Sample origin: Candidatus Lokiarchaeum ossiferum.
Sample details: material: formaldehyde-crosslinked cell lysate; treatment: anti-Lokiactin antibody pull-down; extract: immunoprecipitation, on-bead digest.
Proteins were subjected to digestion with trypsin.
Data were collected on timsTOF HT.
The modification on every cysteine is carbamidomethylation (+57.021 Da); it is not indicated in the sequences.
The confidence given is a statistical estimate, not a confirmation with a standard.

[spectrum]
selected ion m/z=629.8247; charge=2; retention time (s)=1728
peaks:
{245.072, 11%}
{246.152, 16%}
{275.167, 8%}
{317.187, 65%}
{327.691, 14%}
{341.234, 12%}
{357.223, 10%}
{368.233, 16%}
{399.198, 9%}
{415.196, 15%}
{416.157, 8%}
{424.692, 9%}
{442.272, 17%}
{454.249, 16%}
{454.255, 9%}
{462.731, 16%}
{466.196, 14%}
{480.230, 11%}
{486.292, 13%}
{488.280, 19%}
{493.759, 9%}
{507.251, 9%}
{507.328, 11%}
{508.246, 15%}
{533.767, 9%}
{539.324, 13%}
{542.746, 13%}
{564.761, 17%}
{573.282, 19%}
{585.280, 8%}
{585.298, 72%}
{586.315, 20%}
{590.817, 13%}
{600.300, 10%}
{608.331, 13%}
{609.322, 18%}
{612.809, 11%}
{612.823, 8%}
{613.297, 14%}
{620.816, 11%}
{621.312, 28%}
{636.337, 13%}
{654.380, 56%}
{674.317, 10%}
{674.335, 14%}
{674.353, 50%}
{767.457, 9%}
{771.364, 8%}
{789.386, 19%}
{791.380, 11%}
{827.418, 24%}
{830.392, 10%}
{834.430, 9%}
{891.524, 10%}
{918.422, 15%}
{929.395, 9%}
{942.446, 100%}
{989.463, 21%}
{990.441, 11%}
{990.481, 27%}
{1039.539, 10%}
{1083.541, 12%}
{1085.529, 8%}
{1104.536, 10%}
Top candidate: LRAEDIEDAAR
Posterior probability: 99%
PTMs: none | Molecular formula: C51H87N17O20 | Explained intensity: 47% | Cleavages seen: 8 of 10 | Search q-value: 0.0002 | From protein: Crotonobetainyl-CoA reductase (NEF87_000329, A0ABY6HN94) | Residues the ladder does not order: I6-E7, A10-R11
Assigned peaks: 246.152 (y2+), 317.187 (y3+), 341.234 (b3+), 415.196 (y4-NH3+), 462.731 (b8-H2O++), 507.251 (b9++), 533.767 (b10-H2O++), 564.761 (y10-NH3++), 573.282 (y10++), 585.298 (b5+), 620.816 (p-H2O++), 621.312 (p-NH3++), 674.353 (y6+), 771.364 (y7-H2O+), 789.386 (y7+), 827.418 (b7+), 918.422 (y8+), 942.446 (b8+), 989.463 (y9+)